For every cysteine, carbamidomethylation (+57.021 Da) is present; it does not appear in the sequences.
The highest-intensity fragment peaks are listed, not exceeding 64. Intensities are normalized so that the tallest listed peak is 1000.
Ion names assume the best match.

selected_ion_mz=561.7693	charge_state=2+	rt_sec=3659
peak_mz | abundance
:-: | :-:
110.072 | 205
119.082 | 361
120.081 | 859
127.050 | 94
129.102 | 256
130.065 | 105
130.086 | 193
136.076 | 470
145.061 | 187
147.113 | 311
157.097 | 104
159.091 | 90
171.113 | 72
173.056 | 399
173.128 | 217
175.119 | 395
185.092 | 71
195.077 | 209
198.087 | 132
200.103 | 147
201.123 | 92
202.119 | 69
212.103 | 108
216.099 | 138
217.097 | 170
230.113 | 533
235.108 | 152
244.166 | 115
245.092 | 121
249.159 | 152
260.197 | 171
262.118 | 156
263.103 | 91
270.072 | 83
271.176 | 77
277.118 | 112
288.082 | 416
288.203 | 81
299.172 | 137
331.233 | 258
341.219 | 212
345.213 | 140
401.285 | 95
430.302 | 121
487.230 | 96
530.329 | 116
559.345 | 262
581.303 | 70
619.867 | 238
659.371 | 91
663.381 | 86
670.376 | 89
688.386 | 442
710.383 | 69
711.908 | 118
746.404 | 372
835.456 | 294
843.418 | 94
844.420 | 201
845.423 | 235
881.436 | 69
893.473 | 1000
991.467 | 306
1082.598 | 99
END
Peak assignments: 147.113 is y1 | 260.197 is y2 | 331.233 is y3 | 430.302 is y4 | 559.345 is y5 | 688.386 is y6 | 835.456 is y7 | 173.056 is b2 | 288.082 is b3 | 129.102 is y1-H2O | 130.086 is y1-NH3 | 670.376 is y6-H2O | 270.072 is b3-H2O | 145.061 is a2 | 120.081 is Imm-F
Peptide call: DGDFEEVALK, confident, 99%
Mods: none; Calculated monoisotopic mass: 1121.5241 Da; Bond coverage: 8 of 9; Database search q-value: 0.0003; Measured neutral mass: 1121.524 Da; Order taken from the database: D1-G2
Likely co-fragmented peptide: TQFSEELIR [z=2] - 175.119 is y1 | 230.113 is b2 | 288.203 is y2 | 401.285 is y3 | 530.329 is y4 | 659.371 is y5 | 746.404 is y6 | 893.473 is y7

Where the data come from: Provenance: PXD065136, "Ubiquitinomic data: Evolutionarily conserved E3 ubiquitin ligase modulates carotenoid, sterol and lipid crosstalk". The sample analysed here came from Phaffia rhodozyma. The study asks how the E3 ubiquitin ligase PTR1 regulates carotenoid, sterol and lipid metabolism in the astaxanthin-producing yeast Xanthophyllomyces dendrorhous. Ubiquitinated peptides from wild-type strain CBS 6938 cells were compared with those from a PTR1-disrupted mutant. Experimental condition: strain: CBS 6938; material: cells; time: 12 h culture; extract: K-ε-GG ubiquitin remnant peptide enrichment. Digest: trypsin. Data were collected with HCD fragmentation on Q Exactive HF-X.